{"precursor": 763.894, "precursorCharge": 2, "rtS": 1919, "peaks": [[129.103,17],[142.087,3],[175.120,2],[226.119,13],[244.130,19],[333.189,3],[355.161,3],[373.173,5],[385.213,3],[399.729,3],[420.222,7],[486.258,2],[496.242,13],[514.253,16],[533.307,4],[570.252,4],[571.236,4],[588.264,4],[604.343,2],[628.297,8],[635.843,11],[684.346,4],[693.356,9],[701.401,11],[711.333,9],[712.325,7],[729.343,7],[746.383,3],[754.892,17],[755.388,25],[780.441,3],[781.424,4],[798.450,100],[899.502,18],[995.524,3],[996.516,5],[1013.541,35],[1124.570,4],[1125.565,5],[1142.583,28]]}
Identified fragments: 175.12 y1; 333.19 y3; 420.22 y4; 533.31 y5; 604.34 y6; 701.40 y7; 798.45 y8; 399.73 y8(2+); 899.50 y9; 1013.54 y10; 1142.58 y11; 635.84 y12(2+); 693.36 y13(2+); 142.09 b1; 385.21 b3; 514.25 b4; 628.30 b5; 729.34 b6; 780.44 y8-H2O; 781.42 y8-NH3; 995.52 y10-H2O; 996.52 y10-NH3; 1124.57 y11-H2O; 1125.57 y11-NH3; 684.35 y13-H2O(2+); 496.24 b4-H2O; 711.33 b6-H2O; 486.26 a4; 754.89 p-H2O(2+); 755.39 p-NH3(2+); 244.13 int DK; 355.16 int DKE-H2O; 373.17 int DKE
Leading candidate: [Acetyl]-VDKENTPPALSGTR
ID confidence: confident
Chemical formula: C64H107N19O24
Intensity explained: 88%
Backbone bonds with an ion: 12 of 13
Precursor neutral mass: 1525.773 Da
Order not shown by the fragments: G12-T13

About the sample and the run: Taxon: Homo sapiens. Fragmented using HCD.